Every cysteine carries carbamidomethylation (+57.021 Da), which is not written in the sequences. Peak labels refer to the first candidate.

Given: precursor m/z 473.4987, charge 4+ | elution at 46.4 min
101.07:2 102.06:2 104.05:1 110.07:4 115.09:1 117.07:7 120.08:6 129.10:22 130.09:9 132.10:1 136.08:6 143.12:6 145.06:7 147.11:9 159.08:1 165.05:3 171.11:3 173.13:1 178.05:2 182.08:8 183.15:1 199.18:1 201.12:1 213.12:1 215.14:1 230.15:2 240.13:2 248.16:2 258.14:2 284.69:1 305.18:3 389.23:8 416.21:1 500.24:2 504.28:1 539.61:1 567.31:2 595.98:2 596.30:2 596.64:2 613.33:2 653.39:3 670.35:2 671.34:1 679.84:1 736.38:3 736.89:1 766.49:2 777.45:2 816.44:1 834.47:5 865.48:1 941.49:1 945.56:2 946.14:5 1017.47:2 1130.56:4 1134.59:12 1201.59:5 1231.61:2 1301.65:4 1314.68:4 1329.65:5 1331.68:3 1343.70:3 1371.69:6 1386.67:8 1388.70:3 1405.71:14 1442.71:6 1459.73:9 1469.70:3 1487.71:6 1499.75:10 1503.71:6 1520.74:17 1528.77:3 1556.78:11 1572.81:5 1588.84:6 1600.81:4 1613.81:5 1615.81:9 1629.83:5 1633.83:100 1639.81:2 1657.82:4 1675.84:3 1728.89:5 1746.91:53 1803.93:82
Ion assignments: 147.11 y1; 248.16 y2; 305.18 y3; 504.28 y5; 1134.59 y10; 1405.71 y12; 1520.74 y13; 1633.83 y14; 1746.91 y15; 1803.93 y16; 145.06 b2; 258.14 b3; 129.10 y1-H2O; 130.09 y1-NH3; 416.21 y4-NH3; 1231.61 y11-H2O; 1388.70 y12-NH3; 1503.71 y13-NH3; 1615.81 y14-H2O; 1728.89 y15-H2O; 240.13 b3-H2O; 117.07 a2; 230.15 a3; 143.12 internal-GI-CO; 159.08 internal-GT; 171.11 internal-GI; 500.24 internal-LDRD; 102.06 immonium E; 104.05 immonium M
Suggested sequence: SGILDRDTMRELAQGTK - secure, 99%
PTMs: none; Mass error: +1.5 ppm; Matched intensity: 64%; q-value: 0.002; Protein's organism: Mus musculus; Residues whose order the peaks leave open: R6-D7, T8-L12, A13-Q14

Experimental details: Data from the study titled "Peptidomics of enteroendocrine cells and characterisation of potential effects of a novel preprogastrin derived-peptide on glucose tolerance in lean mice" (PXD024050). The sample material stems from Mus musculus. The experiment did not involve protease digestion of the sample. Note that the instrument was Q Exactive.